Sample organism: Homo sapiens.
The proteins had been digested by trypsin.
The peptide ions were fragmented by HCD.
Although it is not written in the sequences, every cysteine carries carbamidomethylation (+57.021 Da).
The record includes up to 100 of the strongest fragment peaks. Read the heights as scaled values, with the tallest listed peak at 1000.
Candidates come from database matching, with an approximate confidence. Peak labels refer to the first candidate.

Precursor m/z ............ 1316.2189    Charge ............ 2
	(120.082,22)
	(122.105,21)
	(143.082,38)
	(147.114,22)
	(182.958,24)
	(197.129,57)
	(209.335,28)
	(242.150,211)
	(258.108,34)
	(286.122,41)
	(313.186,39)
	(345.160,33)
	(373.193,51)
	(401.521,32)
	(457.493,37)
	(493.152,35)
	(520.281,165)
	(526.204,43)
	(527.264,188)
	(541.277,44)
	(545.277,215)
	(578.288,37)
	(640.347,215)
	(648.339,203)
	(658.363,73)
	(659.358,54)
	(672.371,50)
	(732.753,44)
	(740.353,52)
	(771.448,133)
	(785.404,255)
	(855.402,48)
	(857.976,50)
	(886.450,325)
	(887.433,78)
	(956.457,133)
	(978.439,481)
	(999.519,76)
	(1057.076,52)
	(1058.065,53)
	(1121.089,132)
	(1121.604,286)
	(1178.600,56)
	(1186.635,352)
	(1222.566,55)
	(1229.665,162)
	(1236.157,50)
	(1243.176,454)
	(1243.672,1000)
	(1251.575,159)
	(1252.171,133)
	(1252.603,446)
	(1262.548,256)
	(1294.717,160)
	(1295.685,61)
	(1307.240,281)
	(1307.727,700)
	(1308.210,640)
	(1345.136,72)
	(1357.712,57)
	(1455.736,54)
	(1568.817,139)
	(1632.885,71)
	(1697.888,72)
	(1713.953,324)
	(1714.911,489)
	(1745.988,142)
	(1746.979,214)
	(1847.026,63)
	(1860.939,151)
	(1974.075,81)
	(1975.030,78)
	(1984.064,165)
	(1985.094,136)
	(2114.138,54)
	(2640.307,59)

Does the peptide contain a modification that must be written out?
No, none to report.

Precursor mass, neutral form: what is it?
Subtract 1.00728 from the m/z and multiply the result by 2: 2630.423 Da.

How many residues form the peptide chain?
Residues: 23.

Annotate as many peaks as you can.
y1 +K at 147.114, y4 +EMI at 520.281, y5 +Q at 648.339, y6 +H at 785.404, y7 +T at 886.450, y8 +I at 999.519, y16 at 1974.075, b2 +AA at 143.082, b3 +V at 242.150, b4 +M at 373.193, b6 +AT at 545.277, b7 +L at 658.363, b8 +L at 771.448, b13 at 1357.712, b15 +FK at 1632.885, b16 +I at 1745.988, b17 +T at 1847.026, b18 +H at 1984.064, b20 2+ +QE at 1121.089, b21 2+ +M at 1186.635, b22 2+ +I at 1243.176, y19-NH3 2+ at 1121.604, y21-H2O 2+ at 1236.157, b6-H2O at 527.264, b7-H2O at 640.347, imm F at 120.082, b22 2+ isotope at 1243.672, b16 isotope at 1746.979

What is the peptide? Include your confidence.
AAVMATLLFPGREFKITHQEMIK
ID confidence: very strong

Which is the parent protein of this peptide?
Methylthioribulose-1-phosphate dehydratase (APIP, Q96GX9), residues 120 to 142.